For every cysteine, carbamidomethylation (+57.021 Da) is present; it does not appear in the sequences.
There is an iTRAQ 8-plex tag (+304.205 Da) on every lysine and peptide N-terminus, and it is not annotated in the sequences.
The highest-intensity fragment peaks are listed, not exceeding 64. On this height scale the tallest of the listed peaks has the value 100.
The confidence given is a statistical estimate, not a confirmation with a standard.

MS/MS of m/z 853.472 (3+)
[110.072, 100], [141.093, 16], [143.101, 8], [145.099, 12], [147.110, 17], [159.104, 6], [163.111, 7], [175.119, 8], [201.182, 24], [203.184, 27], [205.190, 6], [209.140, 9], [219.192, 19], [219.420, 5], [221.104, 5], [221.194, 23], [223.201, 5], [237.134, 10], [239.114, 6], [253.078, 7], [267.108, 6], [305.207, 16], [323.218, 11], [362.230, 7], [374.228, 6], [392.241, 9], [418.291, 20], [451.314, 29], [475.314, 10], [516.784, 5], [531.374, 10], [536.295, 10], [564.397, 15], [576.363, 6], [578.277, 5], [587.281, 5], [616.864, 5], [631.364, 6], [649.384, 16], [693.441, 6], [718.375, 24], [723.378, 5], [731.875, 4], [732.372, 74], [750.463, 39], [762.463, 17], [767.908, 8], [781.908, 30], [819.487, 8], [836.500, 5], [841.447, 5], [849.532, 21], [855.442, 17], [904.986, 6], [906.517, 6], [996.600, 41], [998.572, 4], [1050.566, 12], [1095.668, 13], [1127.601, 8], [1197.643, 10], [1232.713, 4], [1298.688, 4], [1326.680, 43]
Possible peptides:
#1 SGSILGSSGFEHVFVGELK (confidence 99%)
Elemental formula: C102[13C]14H184N28[15N]2O34; Monoisotopic mass: 2557.4002 Da; Explained intensity: 62%; Backbone bonds with an ion: 16 of 18; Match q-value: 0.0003
What each peak is:
* 451.314 = y1
* 564.397 = y2
* 693.441 = y3
* 750.463 = y4
* 849.532 = y5
* 996.600 = y6
* 1095.668 = y7
* 1232.713 = y8
* 616.864 = y8^2
* 392.241 = b1
* 536.295 = b3
* 649.384 = b4
* 762.463 = b5
* 819.487 = b6
* 906.517 = b7
* 1050.566 = b9
* 1197.643 = b10
* 1326.680 = b11
* 732.372 = b12^2
* 781.908 = b13^2
* 855.442 = b14^2
* 904.986 = b15^2
* 631.364 = b4-H2O
* 723.378 = b12-H2O^2
* 1298.688 = a11
* 209.140 = int. HV-CO
* 237.134 = int. HV
* 239.114 = int. EH-CO
* 267.108 = int. EH
* 110.072 = immonium H

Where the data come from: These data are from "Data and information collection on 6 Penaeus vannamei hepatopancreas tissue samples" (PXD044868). The sample was prepared from Penaeus vannamei. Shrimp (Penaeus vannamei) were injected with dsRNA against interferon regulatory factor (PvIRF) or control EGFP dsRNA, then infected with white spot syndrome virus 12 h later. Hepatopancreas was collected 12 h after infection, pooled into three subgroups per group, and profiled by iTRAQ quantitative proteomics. Recorded for this sample: material: hepatopancreas; treatment: white spot syndrome virus infection; time: 12 h post infection. Enzyme: trypsin. Acquired on Q Exactive HF.